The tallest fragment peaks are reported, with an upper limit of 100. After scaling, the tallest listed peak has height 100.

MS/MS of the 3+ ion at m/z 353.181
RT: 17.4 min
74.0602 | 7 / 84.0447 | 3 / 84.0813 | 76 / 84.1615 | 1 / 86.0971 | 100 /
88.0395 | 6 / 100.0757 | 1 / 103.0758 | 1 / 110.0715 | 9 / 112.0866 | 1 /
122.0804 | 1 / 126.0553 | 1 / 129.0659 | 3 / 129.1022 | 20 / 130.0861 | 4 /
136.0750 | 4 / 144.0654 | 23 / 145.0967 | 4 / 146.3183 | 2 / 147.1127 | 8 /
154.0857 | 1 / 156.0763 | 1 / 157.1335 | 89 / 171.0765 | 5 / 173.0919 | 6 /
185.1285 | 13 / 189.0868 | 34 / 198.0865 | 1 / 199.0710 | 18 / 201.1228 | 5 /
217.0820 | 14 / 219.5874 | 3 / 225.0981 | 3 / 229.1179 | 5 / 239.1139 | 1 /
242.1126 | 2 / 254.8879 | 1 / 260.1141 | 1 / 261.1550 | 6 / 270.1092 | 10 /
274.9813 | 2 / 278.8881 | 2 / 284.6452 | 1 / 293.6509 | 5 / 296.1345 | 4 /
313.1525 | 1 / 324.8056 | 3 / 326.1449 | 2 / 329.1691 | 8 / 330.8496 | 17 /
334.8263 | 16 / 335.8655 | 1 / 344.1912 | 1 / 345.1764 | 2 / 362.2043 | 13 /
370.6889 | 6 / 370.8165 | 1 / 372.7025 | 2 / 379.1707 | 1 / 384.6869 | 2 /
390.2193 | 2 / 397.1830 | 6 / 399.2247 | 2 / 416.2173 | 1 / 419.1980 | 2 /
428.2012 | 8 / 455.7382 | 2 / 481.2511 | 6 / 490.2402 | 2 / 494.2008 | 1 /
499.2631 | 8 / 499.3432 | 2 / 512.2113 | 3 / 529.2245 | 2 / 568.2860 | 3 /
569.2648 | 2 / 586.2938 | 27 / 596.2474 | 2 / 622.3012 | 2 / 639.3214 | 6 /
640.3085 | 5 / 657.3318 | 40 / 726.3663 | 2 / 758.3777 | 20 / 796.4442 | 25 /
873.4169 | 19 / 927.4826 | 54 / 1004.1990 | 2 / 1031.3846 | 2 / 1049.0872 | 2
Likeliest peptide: ALDTASHTNK - confident, 99%
Formula: C43H72N14O17 | Monoisotopic mass: 1056.5200 Da | Bond coverage: 8 of 9 | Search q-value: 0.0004 | Protein match: Sortilin (SORT1, Q99523) | Species: Homo sapiens | Neutral mass: 1056.521 Da | Order taken from the database: A1-L2
Annotation: 147.1127 [y(1)] | 74.0602 [y(1)++] | 261.1550 [y(2)] | 362.2043 [y(3)] | 499.2631 [y(4)] | 586.2938 [y(5)] | 293.6509 [y(5)++] | 657.3318 [y(6)] | 329.1691 [y(6)++] | 758.3777 [y(7)] | 185.1285 [b(2)] | 129.1022 [y(1)-H2O] | 130.0861 [y(1)-NH3] | 344.1912 [y(3)-H2O] | 345.1764 [y(3)-NH3] | 173.0919 [y(3)-NH3++] | 481.2511 [y(4)-H2O] | 568.2860 [y(5)-H2O] | 569.2648 [y(5)-NH3] | 284.6452 [y(5)-H2O++] | 639.3214 [y(6)-H2O] | 640.3085 [y(6)-NH3] | 370.6889 [y(7)-H2O++] | 428.2012 [y(8)-H2O++] | 157.1335 [a(2)] | 189.0868 [int(DT-CO)] | 199.0710 [int(DT-H2O)] | 201.1228 [int(LD-CO)] | 217.0820 [int(DT)] | 225.0981 [int(SH)] | 229.1179 [int(LD)] | 239.1139 [int(HT)] | 296.1345 [int(ASH)] | 326.1449 [int(SHT)] | 397.1830 [int(TASH)] | 84.0813 [Imm-K-NH3] | 86.0971 [Imm-L/I] | 88.0395 [Imm-D] | 110.0715 [Imm-H]

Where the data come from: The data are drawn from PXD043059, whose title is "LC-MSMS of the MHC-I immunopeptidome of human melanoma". Source organism: Homo sapiens. No protease digestion was performed before the peptides were measured. The spectra were recorded on orbitrap.